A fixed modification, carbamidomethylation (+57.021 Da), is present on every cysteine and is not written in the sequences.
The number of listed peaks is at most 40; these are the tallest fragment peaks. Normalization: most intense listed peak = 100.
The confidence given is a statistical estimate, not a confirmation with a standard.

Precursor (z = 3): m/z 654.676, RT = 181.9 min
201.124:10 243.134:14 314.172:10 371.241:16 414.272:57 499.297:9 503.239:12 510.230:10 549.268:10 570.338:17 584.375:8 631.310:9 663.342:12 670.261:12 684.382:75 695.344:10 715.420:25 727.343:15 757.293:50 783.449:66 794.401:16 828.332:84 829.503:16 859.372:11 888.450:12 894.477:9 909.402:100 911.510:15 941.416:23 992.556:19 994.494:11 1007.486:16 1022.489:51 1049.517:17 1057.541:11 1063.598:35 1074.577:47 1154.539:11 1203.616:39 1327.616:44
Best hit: SSLFNPLEYQVNAQPVR [very strong, 99%]
Calculated mass: 1961.0007 Da | Explained intensity: 33% | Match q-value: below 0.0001 | From protein: phenylalanine--tRNA ligase (BN1205_050870, A0A125YXZ8) | Position in protein: 448-464 | Taxon: Toxoplasma gondii
Peak assignments: 371.241 = y3; 499.297 = y4; 549.268 = b5; 570.338 = y5; 631.310 = int PLEYQ; 684.382 = y6; 783.449 = y7; 888.450 = b8; 894.477 = y15^2; 911.510 = y8; 1057.541 = y9-17; 1074.577 = y9; 1203.616 = y10

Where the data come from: The study covers Homo sapiens and Toxoplasma gondii RH. Digestion: trypsin. Spectra were acquired on Q Exactive HF.